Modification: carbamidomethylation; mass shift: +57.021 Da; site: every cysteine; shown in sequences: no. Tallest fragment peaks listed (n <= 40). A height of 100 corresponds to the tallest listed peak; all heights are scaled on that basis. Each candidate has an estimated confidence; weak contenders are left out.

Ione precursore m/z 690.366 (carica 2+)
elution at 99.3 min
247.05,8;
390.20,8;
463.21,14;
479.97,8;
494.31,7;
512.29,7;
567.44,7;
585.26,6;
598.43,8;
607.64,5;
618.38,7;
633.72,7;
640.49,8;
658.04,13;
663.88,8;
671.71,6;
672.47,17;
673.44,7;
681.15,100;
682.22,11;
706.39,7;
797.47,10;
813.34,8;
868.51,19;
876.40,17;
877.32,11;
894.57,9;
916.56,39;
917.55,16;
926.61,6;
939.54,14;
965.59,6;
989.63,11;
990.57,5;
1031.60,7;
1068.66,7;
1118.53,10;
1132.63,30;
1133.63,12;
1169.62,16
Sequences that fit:
* (+26)-LATEAADDILHGK | 0.50
What each peak is:
y5: 567.44
y7: 797.47
y8: 868.51
y9: 939.54
y10: 1068.66
y11: 1169.62
y11^2: 585.26
b5: 512.29
b8: 813.34
b9: 926.61
y7-18^2: 390.20
b5-18: 494.31
parent-18^2: 681.15

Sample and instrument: Sample: Bacillus subtilis subsp. subtilis str. 168. Sample details: strain: 168 trp+; material: cells; extract: trypsin digest; method: LTQ Orbitrap Elite, CID. The proteins were cleaved with trypsin. MS2 fragmentation method: CID. Expect fragment mass errors of up to 0.5 m/z.